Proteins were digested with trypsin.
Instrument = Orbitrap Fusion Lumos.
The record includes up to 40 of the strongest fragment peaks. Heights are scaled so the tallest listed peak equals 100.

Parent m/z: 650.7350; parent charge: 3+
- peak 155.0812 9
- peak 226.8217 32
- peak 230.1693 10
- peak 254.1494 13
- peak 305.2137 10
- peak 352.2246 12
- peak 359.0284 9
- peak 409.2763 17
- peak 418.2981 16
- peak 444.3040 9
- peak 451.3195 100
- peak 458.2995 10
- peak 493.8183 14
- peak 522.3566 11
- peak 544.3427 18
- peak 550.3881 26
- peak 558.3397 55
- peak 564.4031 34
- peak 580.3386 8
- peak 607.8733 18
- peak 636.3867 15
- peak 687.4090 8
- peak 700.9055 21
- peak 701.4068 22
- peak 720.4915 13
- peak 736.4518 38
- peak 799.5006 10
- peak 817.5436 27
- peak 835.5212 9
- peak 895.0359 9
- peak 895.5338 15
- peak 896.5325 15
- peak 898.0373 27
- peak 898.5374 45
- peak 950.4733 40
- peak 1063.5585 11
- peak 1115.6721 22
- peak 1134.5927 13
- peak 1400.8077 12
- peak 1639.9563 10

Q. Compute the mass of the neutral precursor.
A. The m/z less the proton mass (1.00728), all multiplied by 3, is 1949.183 Da.

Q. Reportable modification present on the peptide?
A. Yep: a TMTpro tag on the N-terminus and a TMTpro tag on K12.

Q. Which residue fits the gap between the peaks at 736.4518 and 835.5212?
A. Measured gap 99.0694 versus residue mass 99.0684: a match to valine (V).

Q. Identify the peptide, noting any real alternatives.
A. [TMTpro]-RLELVAEVGEVK[TMTpro]
Confidence in the match: almost certain

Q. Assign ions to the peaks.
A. 305.21: cleaved tag; 352.22: b(3)++; 451.32: y(1)+; 458.30: b(5)++; 493.82: b(6)++; 550.39: y(2)+; 558.34: b(7)++; 607.87: b(8)++; 636.39: b(9)++; 700.91: b(10)++; 701.41: b(10)++ iso1; 736.45: y(4)+; 799.50: b(4)-NH3+; 835.52: y(5)+; 1115.67: b(7)+; 1400.81: b(10)+

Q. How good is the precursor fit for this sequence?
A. Calculated m/z: 650.7342; error: +1.3 ppm.

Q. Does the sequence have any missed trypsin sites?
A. 1 skipped, after R1.

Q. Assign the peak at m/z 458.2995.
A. m/z 458.2995 is due to b(5)++, that is, the first 5 residues (RLELV), charge 2+.

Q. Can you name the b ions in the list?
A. b3, b5, b6, b7, b8, b9 and b10.